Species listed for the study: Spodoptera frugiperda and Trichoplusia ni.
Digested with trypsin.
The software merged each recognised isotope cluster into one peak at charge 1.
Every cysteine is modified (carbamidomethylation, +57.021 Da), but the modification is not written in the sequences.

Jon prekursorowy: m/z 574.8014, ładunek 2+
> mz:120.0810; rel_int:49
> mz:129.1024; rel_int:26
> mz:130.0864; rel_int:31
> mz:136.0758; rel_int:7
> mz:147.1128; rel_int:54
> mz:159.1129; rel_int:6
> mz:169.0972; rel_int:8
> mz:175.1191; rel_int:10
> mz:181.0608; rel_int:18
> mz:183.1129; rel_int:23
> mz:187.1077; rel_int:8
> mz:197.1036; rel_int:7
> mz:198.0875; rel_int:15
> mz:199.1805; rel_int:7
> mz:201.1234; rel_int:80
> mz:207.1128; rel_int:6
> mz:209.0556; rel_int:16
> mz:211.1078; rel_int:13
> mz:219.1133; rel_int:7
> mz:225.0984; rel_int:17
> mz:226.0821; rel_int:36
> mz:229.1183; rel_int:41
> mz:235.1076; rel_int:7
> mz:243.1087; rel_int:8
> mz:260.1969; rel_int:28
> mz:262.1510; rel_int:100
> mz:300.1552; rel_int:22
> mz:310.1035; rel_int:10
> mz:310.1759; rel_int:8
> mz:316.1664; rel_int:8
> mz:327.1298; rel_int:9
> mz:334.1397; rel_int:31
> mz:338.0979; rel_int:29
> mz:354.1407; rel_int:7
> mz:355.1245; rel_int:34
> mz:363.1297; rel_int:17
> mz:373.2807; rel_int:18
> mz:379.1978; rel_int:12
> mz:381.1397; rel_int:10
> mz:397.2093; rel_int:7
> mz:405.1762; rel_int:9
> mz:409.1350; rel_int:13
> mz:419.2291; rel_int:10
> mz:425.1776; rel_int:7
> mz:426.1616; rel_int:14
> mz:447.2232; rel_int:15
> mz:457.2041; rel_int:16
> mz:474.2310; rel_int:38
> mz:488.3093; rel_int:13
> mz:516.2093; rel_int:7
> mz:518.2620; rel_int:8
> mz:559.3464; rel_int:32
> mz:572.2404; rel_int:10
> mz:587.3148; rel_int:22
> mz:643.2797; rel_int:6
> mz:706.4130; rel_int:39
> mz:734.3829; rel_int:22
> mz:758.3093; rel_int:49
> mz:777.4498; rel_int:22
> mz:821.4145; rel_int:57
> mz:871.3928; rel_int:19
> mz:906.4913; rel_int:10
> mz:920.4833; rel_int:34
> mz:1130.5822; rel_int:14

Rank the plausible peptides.
- QNEAFADLIK [high]

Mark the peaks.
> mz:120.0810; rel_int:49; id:imm(F)
> mz:129.1024; rel_int:26; id:y1-H2O
> mz:130.0864; rel_int:31; id:y1-NH3
> mz:136.0758; rel_int:7; id:n/a
> mz:147.1128; rel_int:54; id:y1
> mz:159.1129; rel_int:6; id:n/a
> mz:169.0972; rel_int:8; id:n/a
> mz:175.1191; rel_int:10; id:n/a
> mz:181.0608; rel_int:18; id:n/a
> mz:183.1129; rel_int:23; id:n/a
> mz:187.1077; rel_int:8; id:n/a
> mz:197.1036; rel_int:7; id:n/a
> mz:198.0875; rel_int:15; id:n/a
> mz:199.1805; rel_int:7; id:n/a
> mz:201.1234; rel_int:80; id:n/a
> mz:207.1128; rel_int:6; id:n/a
> mz:209.0556; rel_int:16; id:n/a
> mz:211.1078; rel_int:13; id:n/a
> mz:219.1133; rel_int:7; id:n/a
> mz:225.0984; rel_int:17; id:b2-H2O
> mz:226.0821; rel_int:36; id:b2-NH3
> mz:229.1183; rel_int:41; id:n/a
> mz:235.1076; rel_int:7; id:n/a
> mz:243.1087; rel_int:8; id:b2
> mz:260.1969; rel_int:28; id:y2
> mz:262.1510; rel_int:100; id:n/a
> mz:300.1552; rel_int:22; id:internal ADL
> mz:310.1035; rel_int:10; id:n/a
> mz:310.1759; rel_int:8; id:n/a
> mz:316.1664; rel_int:8; id:n/a
> mz:327.1298; rel_int:9; id:n/a
> mz:334.1397; rel_int:31; id:internal FAD
> mz:338.0979; rel_int:29; id:n/a
> mz:354.1407; rel_int:7; id:b3-H2O
> mz:355.1245; rel_int:34; id:b3-NH3
> mz:363.1297; rel_int:17; id:n/a
> mz:373.2807; rel_int:18; id:y3
> mz:379.1978; rel_int:12; id:n/a
> mz:381.1397; rel_int:10; id:n/a
> mz:397.2093; rel_int:7; id:n/a
> mz:405.1762; rel_int:9; id:internal AFAD
> mz:409.1350; rel_int:13; id:n/a
> mz:419.2291; rel_int:10; id:n/a
> mz:425.1776; rel_int:7; id:b4-H2O
> mz:426.1616; rel_int:14; id:b4-NH3
> mz:447.2232; rel_int:15; id:internal FADL
> mz:457.2041; rel_int:16; id:n/a
> mz:474.2310; rel_int:38; id:n/a
> mz:488.3093; rel_int:13; id:y4
> mz:516.2093; rel_int:7; id:n/a
> mz:518.2620; rel_int:8; id:n/a
> mz:559.3464; rel_int:32; id:y5
> mz:572.2404; rel_int:10; id:b5-H2O
> mz:587.3148; rel_int:22; id:n/a
> mz:643.2797; rel_int:6; id:b6-H2O
> mz:706.4130; rel_int:39; id:y6
> mz:734.3829; rel_int:22; id:n/a
> mz:758.3093; rel_int:49; id:b7-H2O
> mz:777.4498; rel_int:22; id:y7
> mz:821.4145; rel_int:57; id:n/a
> mz:871.3928; rel_int:19; id:b8-H2O
> mz:906.4913; rel_int:10; id:y8
> mz:920.4833; rel_int:34; id:n/a
> mz:1130.5822; rel_int:14; id:n/a

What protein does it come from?
Prostaglandin reductase 1 (LOC118264099, A0A9R0EGE2, Spodoptera frugiperda), residues 284 to 293.

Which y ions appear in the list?
y1, y2, y3, y4, y5, y6, y7 and y8.